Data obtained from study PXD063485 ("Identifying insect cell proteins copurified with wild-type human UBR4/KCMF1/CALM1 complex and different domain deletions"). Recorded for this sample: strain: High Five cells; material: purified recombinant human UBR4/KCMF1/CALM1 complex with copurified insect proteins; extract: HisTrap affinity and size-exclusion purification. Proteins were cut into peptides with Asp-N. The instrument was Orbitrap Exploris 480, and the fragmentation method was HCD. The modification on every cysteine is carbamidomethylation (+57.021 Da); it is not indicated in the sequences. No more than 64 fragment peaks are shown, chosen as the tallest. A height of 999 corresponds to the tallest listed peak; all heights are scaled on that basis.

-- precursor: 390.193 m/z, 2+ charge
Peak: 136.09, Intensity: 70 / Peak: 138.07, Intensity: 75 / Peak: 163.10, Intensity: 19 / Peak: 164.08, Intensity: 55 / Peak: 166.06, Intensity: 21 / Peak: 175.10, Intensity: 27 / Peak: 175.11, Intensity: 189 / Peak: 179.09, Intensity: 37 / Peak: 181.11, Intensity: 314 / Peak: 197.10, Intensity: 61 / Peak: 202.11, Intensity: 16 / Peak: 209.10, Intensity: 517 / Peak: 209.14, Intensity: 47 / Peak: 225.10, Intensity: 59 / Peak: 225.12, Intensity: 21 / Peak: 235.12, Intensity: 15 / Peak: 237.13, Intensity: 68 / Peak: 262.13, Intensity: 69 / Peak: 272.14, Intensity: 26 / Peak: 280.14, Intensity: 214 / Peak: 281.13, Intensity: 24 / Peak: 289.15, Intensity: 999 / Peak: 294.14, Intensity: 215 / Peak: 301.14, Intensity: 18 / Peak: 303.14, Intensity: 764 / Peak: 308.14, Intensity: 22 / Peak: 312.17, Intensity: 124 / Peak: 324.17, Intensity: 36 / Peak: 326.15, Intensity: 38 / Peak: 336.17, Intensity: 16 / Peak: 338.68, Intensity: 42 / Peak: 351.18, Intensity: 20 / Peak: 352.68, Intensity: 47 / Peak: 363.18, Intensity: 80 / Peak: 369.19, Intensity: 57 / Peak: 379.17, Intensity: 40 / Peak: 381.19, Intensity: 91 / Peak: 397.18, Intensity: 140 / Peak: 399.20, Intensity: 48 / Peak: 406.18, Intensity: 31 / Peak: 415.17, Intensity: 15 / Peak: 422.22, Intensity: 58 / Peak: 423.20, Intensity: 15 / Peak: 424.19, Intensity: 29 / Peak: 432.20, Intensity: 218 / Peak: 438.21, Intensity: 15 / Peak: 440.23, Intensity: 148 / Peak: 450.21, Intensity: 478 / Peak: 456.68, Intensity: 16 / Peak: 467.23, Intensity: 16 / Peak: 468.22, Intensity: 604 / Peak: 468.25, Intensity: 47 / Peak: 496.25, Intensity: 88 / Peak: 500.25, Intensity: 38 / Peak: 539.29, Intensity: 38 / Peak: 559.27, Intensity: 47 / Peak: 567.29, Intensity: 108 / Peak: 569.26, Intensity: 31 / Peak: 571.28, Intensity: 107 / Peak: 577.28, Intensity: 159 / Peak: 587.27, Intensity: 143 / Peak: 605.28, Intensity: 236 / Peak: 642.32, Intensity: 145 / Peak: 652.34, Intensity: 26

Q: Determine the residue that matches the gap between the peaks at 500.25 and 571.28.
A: The observed gap, 71.03, agrees with the residue mass of alanine (A), 71.04.

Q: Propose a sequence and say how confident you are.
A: {"HAATSHVG": "99%"}

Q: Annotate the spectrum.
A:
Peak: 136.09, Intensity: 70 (unassigned) / Peak: 138.07, Intensity: 75 (unassigned) / Peak: 163.10, Intensity: 19 (unassigned) / Peak: 164.08, Intensity: 55 (unassigned) / Peak: 166.06, Intensity: 21 (unassigned) / Peak: 175.10, Intensity: 27 (unassigned) / Peak: 175.11, Intensity: 189 (y2+) / Peak: 179.09, Intensity: 37 (unassigned) / Peak: 181.11, Intensity: 314 (a2+) / Peak: 197.10, Intensity: 61 (internal SH-CO) / Peak: 202.11, Intensity: 16 (unassigned) / Peak: 209.10, Intensity: 517 (b2+) / Peak: 209.14, Intensity: 47 (internal HV-CO) / Peak: 225.10, Intensity: 59 (internal SH) / Peak: 225.12, Intensity: 21 (unassigned) / Peak: 235.12, Intensity: 15 (unassigned) / Peak: 237.13, Intensity: 68 (internal HV) / Peak: 262.13, Intensity: 69 (b3-H2O+) / Peak: 272.14, Intensity: 26 (unassigned) / Peak: 280.14, Intensity: 214 (b3+) / Peak: 281.13, Intensity: 24 (unassigned) / Peak: 289.15, Intensity: 999 (unassigned) / Peak: 294.14, Intensity: 215 (b6-H2O++) / Peak: 301.14, Intensity: 18 (unassigned) / Peak: 303.14, Intensity: 764 (b6++) / Peak: 308.14, Intensity: 22 (internal TSH-H2O) / Peak: 312.17, Intensity: 124 (y3+) / Peak: 324.17, Intensity: 36 (internal SHV) / Peak: 326.15, Intensity: 38 (internal TSH) / Peak: 336.17, Intensity: 16 (unassigned) / Peak: 338.68, Intensity: 42 (unassigned) / Peak: 351.18, Intensity: 20 (unassigned) / Peak: 352.68, Intensity: 47 (b7++) / Peak: 363.18, Intensity: 80 (b4-H2O+) / Peak: 369.19, Intensity: 57 (unassigned) / Peak: 379.17, Intensity: 40 (unassigned) / Peak: 381.19, Intensity: 91 (b4+) / Peak: 397.18, Intensity: 140 (internal ATSH) / Peak: 399.20, Intensity: 48 (y4+) / Peak: 406.18, Intensity: 31 (unassigned) / Peak: 415.17, Intensity: 15 (unassigned) / Peak: 422.22, Intensity: 58 (unassigned) / Peak: 423.20, Intensity: 15 (unassigned) / Peak: 424.19, Intensity: 29 (unassigned) / Peak: 432.20, Intensity: 218 (unassigned) / Peak: 438.21, Intensity: 15 (unassigned) / Peak: 440.23, Intensity: 148 (a5+) / Peak: 450.21, Intensity: 478 (b5-H2O+) / Peak: 456.68, Intensity: 16 (unassigned) / Peak: 467.23, Intensity: 16 (unassigned) / Peak: 468.22, Intensity: 604 (b5+) / Peak: 468.25, Intensity: 47 (unassigned) / Peak: 496.25, Intensity: 88 (unassigned) / Peak: 500.25, Intensity: 38 (y5+) / Peak: 539.29, Intensity: 38 (unassigned) / Peak: 559.27, Intensity: 47 (unassigned) / Peak: 567.29, Intensity: 108 (unassigned) / Peak: 569.26, Intensity: 31 (unassigned) / Peak: 571.28, Intensity: 107 (y6+) / Peak: 577.28, Intensity: 159 (a6+) / Peak: 587.27, Intensity: 143 (b6-H2O+) / Peak: 605.28, Intensity: 236 (b6+) / Peak: 642.32, Intensity: 145 (y7+) / Peak: 652.34, Intensity: 26 (unassigned)

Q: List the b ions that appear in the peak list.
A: b2, b3, b4, b5, b6 and b7.